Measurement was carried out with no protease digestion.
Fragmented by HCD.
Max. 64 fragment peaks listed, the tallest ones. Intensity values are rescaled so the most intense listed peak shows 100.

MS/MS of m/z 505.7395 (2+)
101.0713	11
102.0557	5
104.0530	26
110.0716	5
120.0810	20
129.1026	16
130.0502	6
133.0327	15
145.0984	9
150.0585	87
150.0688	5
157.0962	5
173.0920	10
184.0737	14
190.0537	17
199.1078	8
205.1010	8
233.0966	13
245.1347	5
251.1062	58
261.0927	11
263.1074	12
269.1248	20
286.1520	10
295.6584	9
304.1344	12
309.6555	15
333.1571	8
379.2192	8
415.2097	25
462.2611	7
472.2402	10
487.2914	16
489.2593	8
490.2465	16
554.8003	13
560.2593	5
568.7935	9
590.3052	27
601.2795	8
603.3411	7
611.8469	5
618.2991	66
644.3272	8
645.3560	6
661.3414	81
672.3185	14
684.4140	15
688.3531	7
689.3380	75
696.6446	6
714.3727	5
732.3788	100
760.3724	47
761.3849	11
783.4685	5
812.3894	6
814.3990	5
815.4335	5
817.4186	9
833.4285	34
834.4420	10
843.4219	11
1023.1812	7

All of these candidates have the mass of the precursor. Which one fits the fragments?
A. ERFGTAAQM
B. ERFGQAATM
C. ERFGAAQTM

Answer: B
Totals of matched b and y ions: 3 for A, 8 for B and 5 for C.

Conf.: 99%
Identified fragments:
150.0585 → y1 +M
251.1062 → y2 +T
286.1520 → b2 +ER
490.2465 → b4 +FG
618.2991 → b5 +Q
309.6555 → b5(2+)
689.3380 → b6 +A
760.3724 → b7 +A
233.0966 → y2-H2O
304.1344 → y3-H2O
269.1248 → b2-NH3
415.2097 → b3-H2O
601.2795 → b5-NH3
672.3185 → b6-NH3
843.4219 → b8-H2O
102.0557 → a1
590.3052 → a5
661.3414 → a6
732.3788 → a7
145.0984 → int AT-CO
173.0920 → int AT
333.1571 → int FGQ
489.2593 → int RFGQ
101.0713 → immonium Q
104.0530 → immonium M
120.0810 → immonium F